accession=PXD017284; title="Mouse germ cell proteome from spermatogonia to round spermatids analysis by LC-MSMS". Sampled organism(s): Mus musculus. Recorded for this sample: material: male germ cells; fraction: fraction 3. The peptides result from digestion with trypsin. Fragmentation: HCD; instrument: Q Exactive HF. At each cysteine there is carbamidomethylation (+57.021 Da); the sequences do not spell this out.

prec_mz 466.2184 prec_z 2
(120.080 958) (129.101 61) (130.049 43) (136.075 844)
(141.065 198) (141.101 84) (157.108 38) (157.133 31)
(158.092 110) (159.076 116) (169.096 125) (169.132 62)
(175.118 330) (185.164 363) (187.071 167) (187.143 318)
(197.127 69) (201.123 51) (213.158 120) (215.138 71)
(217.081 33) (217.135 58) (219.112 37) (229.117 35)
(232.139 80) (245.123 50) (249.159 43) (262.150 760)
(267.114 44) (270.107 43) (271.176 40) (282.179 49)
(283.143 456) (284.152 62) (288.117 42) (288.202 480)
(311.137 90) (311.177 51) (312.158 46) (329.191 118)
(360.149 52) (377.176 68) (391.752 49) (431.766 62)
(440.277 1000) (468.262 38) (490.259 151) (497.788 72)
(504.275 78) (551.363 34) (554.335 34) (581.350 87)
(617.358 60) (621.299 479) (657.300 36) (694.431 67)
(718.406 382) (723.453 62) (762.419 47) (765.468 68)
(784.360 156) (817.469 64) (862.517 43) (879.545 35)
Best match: FYMLDSR (near certain, 99%)
PTMs: none; Formula: C42H62N10O12S; Calculated monoisotopic mass: 930.4269 Da; Precursor error: -5.0 ppm; Explained intensity: 46%; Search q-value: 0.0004; Stretches of unproven order: none
Annotation: 120.08 imm. F | 136.08 imm. Y | 157.11 y1-H2O | 158.09 y1-NH3 | 175.12 y1 | 201.12 LD-CO internal | 229.12 LD internal | 245.12 y2-NH3 | 262.15 y2 | 283.14 a2 | 311.14 b2 | 360.15 y3-NH3 | 377.18 y3 | 490.26 y4 | 621.30 y5 | 784.36 y6